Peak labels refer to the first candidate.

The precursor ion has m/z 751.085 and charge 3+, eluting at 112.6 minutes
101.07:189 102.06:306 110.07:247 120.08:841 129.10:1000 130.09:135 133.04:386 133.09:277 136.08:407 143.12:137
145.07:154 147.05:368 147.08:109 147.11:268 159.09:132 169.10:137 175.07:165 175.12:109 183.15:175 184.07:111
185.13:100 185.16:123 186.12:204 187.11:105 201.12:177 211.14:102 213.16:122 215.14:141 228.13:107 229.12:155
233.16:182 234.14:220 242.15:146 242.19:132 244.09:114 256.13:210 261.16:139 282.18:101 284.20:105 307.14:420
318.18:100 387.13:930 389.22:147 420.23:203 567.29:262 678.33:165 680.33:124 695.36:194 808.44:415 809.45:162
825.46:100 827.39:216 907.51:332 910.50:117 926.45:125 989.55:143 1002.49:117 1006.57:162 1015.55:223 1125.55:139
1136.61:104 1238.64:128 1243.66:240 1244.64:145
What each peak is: 101.07 -> imm Q; 120.08 -> imm F; 129.10 -> y1-H2O; 130.09 -> y1-NH3; 147.08 -> a2; 147.11 -> y1; 175.07 -> b2; 234.14 -> y2; 256.13 -> b3-H2O; 284.20 -> GLL internal; 680.33 -> y6; 825.46 -> y14++; 827.39 -> y7; 910.50 -> y16++; 926.45 -> y8; 989.55 -> y18++; 1125.55 -> y10; 1238.64 -> y11
Candidate: SSVGTGLLLK[Carbamidomethyl]LAQVFSDMISK - 70%

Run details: The study covers Homo sapiens and Mus musculus. The study profiles the proteome of exosomes and exomeres from cancer cell lines, tissue explants, plasma and other bodily fluids to find pan-exosome markers and cancer-specific exosomal protein biomarkers. Sample conditions: strain: 4T1 (breast cancer cell line); material: exosomes from cell culture supernatant; extract: sequential ultracentrifugation, tryptic digest. The protein sample was treated with trypsin for digestion. Fragmentation by HCD.